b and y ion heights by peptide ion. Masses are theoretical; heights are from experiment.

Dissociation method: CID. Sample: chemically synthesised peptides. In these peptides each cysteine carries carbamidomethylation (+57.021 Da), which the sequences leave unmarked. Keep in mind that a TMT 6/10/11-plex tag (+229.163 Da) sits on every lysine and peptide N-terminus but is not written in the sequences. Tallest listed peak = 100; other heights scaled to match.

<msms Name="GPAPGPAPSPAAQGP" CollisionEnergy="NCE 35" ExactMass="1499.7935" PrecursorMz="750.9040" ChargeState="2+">
<mass_to_charge>777.446 455.282 961.530 1046.526 724.362 540.278 552.334 609.356 1200.657 874.498 1129.620 1328.716 301.151 372.188 706.409 892.452 287.192</mass_to_charge>
<height>100.0 68.0 66.0 42.0 34.0 30.0 26.0 20.0 20.0 18.0 12.0 8.0 4.0 4.0 4.0 4.0 2.0</height>
<annotation>"b7" "b3" "b9" "y12" "y8" "y6" "b4" "b5" "b12" "b8" "b11" "b13" "y3" "y4" "b6" "y10" "b1"</annotation>
</msms>

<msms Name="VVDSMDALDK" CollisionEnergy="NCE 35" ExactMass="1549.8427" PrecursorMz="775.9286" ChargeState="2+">
<mass_to_charge>543.334 1008.523 675.424 876.433 1175.582 376.276 1222.619 329.239 1123.550 491.303 428.307 1060.555 947.471 604.387 761.406 630.366 790.451 921.491</mass_to_charge>
<height>100.0 94.7 82.9 72.4 72.4 67.1 27.6 23.7 19.7 17.1 15.8 13.2 11.8 10.5 10.5 6.6 6.6 5.3</height>
<annotation>"b3" "y7" "y4" "b6" "b9" "y1" "y9" "b1" "y8" "y2" "b2" "b8" "b7" "y3" "b5" "b4" "y5" "y6"</annotation>
</msms>

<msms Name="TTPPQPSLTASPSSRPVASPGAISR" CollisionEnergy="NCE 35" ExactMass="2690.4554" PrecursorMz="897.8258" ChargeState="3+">
<mass_to_charge>1130.606 754.430 1181.130 969.524 877.481 1082.079 869.470 954.537 432.266 1259.179 331.218 1159.121 1046.565 600.346 687.378 770.416 857.484 1033.553 1215.663 1223.683 691.381 734.897 758.416 820.939 851.482 1310.715 967.531 1051.599 920.997 938.514 1003.049 1095.092 1123.603 1152.646 344.193 477.772 555.823 599.339 642.855 917.997 1110.638 1640.871</mass_to_charge>
<height>100.0 75.3 55.3 45.9 35.3 27.1 24.7 24.7 23.5 23.5 10.6 9.4 8.2 5.9 5.9 5.9 5.9 5.9 5.9 5.9 4.7 4.7 4.7 4.7 4.7 4.7 3.5 3.5 2.4 2.4 2.4 2.4 2.4 2.4 1.2 1.2 1.2 1.2 1.2 1.2 1.2 1.2</height>
<annotation>"y23^2" "b5" "y24^2" "y20^2" "y18^2" "y22^2" "b15^2" "y10" "b2" "b24^2" "b1" "b22^2" "b19^2" "y6" "y7" "y16^2" "y9" "y21^2" "b23^2" "b10" "y14^2" "y15^2" "y8" "y17^2" "b6" "b11" "b17^2" "b8" "y19^2" "b7" "b18^2" "b20^2" "b21^2" "b9" "y7^2" "y10^2" "y11^2" "y12^2" "y13^2" "b16^2" "y11" "y17"</annotation>
</msms>

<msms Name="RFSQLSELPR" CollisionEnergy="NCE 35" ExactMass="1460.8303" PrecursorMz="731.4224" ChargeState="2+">
<mass_to_charge>1077.589 385.256 539.298 644.367 1190.673 1076.573 595.840 386.271 1287.726 714.414 272.172 929.505 601.330 748.430 861.514 948.546 474.777 514.298 842.473 431.261 533.340</mass_to_charge>
<height>100.0 62.7 37.3 37.3 35.3 33.3 29.4 25.5 15.7 13.7 9.8 7.8 5.9 5.9 5.9 5.9 3.9 3.9 3.9 2.0 2.0</height>
<annotation>"b7" "y3" "b7^2" "b9^2" "b8" "y9" "b8^2" "b1" "b9" "y6" "y2" "y8" "y5" "b4" "b5" "b6" "b6^2" "y4" "y7" "b5^2" "b2"</annotation>
</msms>

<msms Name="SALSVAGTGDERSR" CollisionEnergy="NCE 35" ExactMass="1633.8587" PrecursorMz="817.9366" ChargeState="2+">
<mass_to_charge>1088.578 547.295 730.881 687.424 758.461 588.355 501.323 1217.621 388.239 418.252 659.839 916.530 1460.754 262.151 317.202 877.412 948.449 1134.550 1373.722 624.321 662.322 719.343 973.552 1047.518 1247.634</mass_to_charge>
<height>100.0 57.5 45.0 25.0 25.0 20.0 15.0 13.7 11.2 8.8 7.5 7.5 7.5 6.2 6.2 5.0 5.0 3.8 3.8 2.5 2.5 2.5 2.5 2.5 1.2</height>
<annotation>"b10" "y4" "b13^2" "b5" "b6" "b4" "b3" "b11" "b2" "y3" "y13^2" "b8" "b13" "y2" "b1" "y8" "y9" "y11" "b12" "y12^2" "y5" "y6" "b9" "y10" "y12"</annotation>
</msms>

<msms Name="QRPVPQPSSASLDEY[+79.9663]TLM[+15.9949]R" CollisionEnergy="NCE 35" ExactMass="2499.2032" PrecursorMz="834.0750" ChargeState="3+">
<mass_to_charge>807.504 796.933 468.285 639.362 560.327 739.420 861.455 603.843 682.878 908.358 710.451 935.562 783.331 1023.385 1163.553 779.316 454.683 982.969 355.729 1071.998 1136.469 1223.501 514.330 1033.493 1119.647 1277.716 1565.655 516.811 536.286 895.887 1206.679 1294.538 404.256 611.383 647.773 691.289 734.805 847.361 945.421 1090.035 1381.571 257.669 322.154 358.229 435.238 512.196 1032.615</mass_to_charge>
<height>100.0 36.0 31.0 28.0 17.0 16.0 16.0 15.0 15.0 15.0 13.0 13.0 12.0 11.0 11.0 9.0 8.0 8.0 6.0 6.0 6.0 6.0 4.0 4.0 4.0 4.0 4.0 3.0 3.0 3.0 3.0 3.0 2.0 2.0 2.0 2.0 2.0 2.0 2.0 2.0 2.0 1.0 1.0 1.0 1.0 1.0 1.0</height>
<annotation>"b5" "b13^2" "b6^2" "b10^2" "b8^2" "b12^2" "b14^2" "b9^2" "b11^2" "y6" "b4" "b6" "y13^2" "y7" "b18^2" "y5" "y6^2" "b15^2" "b4^2" "y18^2" "y8" "y9" "b2" "b16^2" "b8" "b10" "y13" "b7^2" "y4" "y15^2" "b9" "y10" "b5^2" "b3" "y10^2" "y11^2" "y12^2" "y14^2" "y16^2" "b17^2" "y11" "b2^2" "y2" "b1" "y3" "y7^2" "b7"</annotation>
</msms>